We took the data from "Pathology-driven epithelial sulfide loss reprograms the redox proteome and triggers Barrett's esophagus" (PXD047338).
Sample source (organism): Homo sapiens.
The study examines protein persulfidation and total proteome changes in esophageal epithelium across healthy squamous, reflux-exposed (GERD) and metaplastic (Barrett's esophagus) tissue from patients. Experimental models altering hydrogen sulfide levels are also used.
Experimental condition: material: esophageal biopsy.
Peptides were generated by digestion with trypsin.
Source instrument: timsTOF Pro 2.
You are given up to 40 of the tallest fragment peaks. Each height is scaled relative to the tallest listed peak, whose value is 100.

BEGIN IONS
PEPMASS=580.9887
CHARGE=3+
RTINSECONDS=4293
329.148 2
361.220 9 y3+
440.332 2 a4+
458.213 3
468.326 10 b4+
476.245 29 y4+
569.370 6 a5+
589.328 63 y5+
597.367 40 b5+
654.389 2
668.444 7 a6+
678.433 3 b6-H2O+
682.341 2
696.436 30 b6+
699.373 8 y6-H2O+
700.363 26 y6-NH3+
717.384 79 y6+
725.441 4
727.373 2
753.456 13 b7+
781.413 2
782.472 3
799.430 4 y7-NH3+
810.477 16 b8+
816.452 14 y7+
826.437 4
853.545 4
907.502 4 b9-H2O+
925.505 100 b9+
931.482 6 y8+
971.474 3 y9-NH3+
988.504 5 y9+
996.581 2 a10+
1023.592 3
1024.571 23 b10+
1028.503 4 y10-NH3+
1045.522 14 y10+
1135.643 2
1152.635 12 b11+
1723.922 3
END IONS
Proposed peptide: VRLVEVGGDVQLDSVR
Confidence: 0.99
Not ruled out: none
Mods: none; Monoisotopic mass: 1739.9530 Da; Explained intensity: 93%; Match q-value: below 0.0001; Protein match: Galectin-7 (LGALS7, P47929); Residues: 119-134; Observed mass: 1739.944 Da